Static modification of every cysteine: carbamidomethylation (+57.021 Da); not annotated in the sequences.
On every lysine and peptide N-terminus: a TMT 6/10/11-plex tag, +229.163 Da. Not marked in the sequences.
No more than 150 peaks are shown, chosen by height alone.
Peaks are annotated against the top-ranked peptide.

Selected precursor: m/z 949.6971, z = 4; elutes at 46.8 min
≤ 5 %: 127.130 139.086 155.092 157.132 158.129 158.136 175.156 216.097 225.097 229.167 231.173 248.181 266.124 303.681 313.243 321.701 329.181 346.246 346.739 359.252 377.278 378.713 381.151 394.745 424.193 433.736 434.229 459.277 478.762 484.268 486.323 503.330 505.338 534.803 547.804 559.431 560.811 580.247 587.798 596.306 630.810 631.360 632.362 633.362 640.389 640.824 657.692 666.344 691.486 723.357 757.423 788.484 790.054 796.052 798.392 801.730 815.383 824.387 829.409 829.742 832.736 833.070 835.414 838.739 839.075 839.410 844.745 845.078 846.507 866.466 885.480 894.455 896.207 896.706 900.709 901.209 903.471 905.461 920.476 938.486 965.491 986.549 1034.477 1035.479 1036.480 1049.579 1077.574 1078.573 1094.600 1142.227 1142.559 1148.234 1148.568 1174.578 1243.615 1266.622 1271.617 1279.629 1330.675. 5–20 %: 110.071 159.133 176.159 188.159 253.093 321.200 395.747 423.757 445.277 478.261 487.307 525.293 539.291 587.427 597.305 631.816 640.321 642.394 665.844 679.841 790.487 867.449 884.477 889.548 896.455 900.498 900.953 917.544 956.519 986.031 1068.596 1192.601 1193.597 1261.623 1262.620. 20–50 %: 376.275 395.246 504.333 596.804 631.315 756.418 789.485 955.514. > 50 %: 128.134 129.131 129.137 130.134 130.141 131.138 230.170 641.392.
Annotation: 376.28 = y1 +K, 504.33 = y2 +Q, 641.39 = y3 +H, 321.20 = y3^2+, 756.42 = y4 +D, 378.71 = y4^2+, 884.48 = y5 +Q, 955.51 = y6 +A, 478.26 = y6^2+, 1068.60 = y7 +I, 534.80 = y7^2+, 587.43 = b1 +K, 789.49 = b3 +SD, 395.25 = b3^2+, 846.51 = b4 +G, 423.76 = b4^2+, 917.54 = b5 +A, 459.28 = b5^2+, 1077.57 = b6 +C, 539.29 = b6^2+, 1192.60 = b7 +D, 596.80 = b7^2+, 359.25 = y1-NH3, 486.32 = y2-H2O, 487.31 = y2-NH3, 866.47 = y5-H2O, 867.45 = y5-NH3, 433.74 = y5-H2O^2+, 434.23 = y5-NH3^2+, 938.49 = y6-NH3, 587.80 = b7-H2O^2+, 1261.62 = b8-H3PO4, 631.32 = b8-H3PO4^2+, 679.84 = b9-H3PO4^2+, 723.36 = b10-H3PO4^2+, 824.39 = b12-H3PO4^2+, 559.43 = a1, 889.55 = a5, 1049.58 = a6, 216.10 = int. SQ, 225.10 = int. DH-CO, 253.09 = int. DH, 266.12 = int. HQ, 329.18 = int. SQI, 381.15 = int. QDH, 110.07 = immonium H, 230.17 = tag ion, 127.13 = reporter ion, 128.13 = reporter ion, 129.13 = reporter ion, 129.14 = reporter ion, 130.13 = reporter ion, 130.14 = reporter ion, 131.14 = reporter ion, 231.17 = tag ion isotope, 321.70 = y3^2+ isotope, 377.28 = y1 isotope, 395.75 = b3^2+ isotope, 478.76 = y6^2+ isotope, 505.34 = y2 isotope, 597.31 = b7^2+ isotope, 631.82 = b8-H3PO4^2+ isotope, 642.39 = y3 isotope, 757.42 = y4 isotope, 790.49 = b3 isotope, 885.48 = y5 isotope, 956.52 = y6 isotope, 1078.57 = b6 isotope, 1193.60 = b7 isotope, 1262.62 = b8-H3PO4 isotope
What it could be: {"KSDGACDS(+79.97)PSSDKENS(+79.97)SQIAQDHQK": 0.30, "KSDGACDS(+79.97)PSSDKENSS(+79.97)QIAQDHQK": 0.25, "KSDGACDS(+79.97)PSS(+79.97)DKENSSQIAQDHQK": 0.15, "KSDGACDSPS(+79.97)SDKENS(+79.97)SQIAQDHQK": 0.05}
The peaks do not settle the modification site.
Neutral mass: 3794.759 Da

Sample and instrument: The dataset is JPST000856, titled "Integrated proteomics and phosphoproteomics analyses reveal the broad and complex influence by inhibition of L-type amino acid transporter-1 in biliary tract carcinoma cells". The sample was prepared from Homo sapiens. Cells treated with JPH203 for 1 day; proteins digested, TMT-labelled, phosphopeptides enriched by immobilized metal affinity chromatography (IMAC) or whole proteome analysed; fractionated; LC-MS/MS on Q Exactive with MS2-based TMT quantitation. Conditions of this sample: strain: KKU-213; material: biliary tract cancer cells; extract: IMAC phosphopeptide enrichment. Proteolysis was carried out with trypsin. Acquisition instrument: Q Exactive.